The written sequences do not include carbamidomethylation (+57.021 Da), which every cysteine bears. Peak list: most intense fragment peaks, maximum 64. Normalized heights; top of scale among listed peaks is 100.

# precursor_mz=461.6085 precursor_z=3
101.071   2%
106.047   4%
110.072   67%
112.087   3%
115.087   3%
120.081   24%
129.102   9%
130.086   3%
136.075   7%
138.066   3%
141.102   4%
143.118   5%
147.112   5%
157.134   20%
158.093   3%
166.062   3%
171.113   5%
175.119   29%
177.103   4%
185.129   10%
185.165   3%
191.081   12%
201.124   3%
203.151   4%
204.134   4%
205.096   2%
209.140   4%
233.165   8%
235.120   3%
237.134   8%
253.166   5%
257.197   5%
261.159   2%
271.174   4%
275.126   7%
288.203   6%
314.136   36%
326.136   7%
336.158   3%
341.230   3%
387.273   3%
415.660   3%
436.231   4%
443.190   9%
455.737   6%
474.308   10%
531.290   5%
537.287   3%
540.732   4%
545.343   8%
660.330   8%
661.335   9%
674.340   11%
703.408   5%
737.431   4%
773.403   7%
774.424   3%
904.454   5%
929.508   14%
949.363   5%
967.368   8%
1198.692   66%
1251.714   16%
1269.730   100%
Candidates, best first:
1) LALRPEGTASVLR, probability 0.99
Modifications: none | Calculated mass: 1381.8041 Da | Error: -0.3 ppm | Explained intensity: 46% | Bonds covered: 10 of 12 | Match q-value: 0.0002 | Protein match: Histidine--tRNA ligase (hisS, A0ABY3ZAT1) | Species: Streptomyces rimosus | Residues the ladder does not order: L3-R4, P5-E6
Assignments:
mz,ion
1269.730,y12
1198.692,y11
175.119,y1
157.134,a2
1251.714,y12-H2O
929.508,y9
474.308,y4
185.129,b2
545.343,y5
288.203,y2
703.408,y7
271.174,y2-NH3
737.431,b7
387.273,y3
341.230,int. ALR
158.093,y1-NH3
112.087,R-NH3 immonium

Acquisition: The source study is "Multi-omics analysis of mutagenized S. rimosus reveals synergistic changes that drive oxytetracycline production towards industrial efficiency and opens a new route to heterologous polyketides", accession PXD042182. Organism(s): Streptomyces rimosus subsp. rimosus. Sample details: material: cells. Protease: trypsin. Run on Q Exactive HF. Fragments with a clear isotope pattern were recalculated as singly charged ions.